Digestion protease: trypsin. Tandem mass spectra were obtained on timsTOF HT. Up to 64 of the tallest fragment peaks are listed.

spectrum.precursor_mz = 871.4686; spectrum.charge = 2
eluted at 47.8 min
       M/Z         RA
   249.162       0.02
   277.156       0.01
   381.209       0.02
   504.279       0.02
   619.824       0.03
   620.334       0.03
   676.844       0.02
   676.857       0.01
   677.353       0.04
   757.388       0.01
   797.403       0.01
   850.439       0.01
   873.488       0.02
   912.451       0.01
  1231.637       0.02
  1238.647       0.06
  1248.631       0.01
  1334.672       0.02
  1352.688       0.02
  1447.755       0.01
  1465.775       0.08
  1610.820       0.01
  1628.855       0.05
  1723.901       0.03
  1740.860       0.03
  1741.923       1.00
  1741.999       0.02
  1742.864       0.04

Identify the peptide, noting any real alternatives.
1. IYLNPTKDAMTIFSK 99%

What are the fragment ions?
381.209: y3; 912.451: y8; 1238.647: y11; 619.824: y11(2+); 1352.688: y12; 676.844: y12(2+); 1465.775: y13; 1628.855: y14; 277.156: b2; 504.279: b4; 1248.631: b11; 1334.672: y12-18; 1447.755: y13-18; 1610.820: y14-18; 249.162: a2; 1741.923: p

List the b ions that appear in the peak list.
b2, b4 and b11.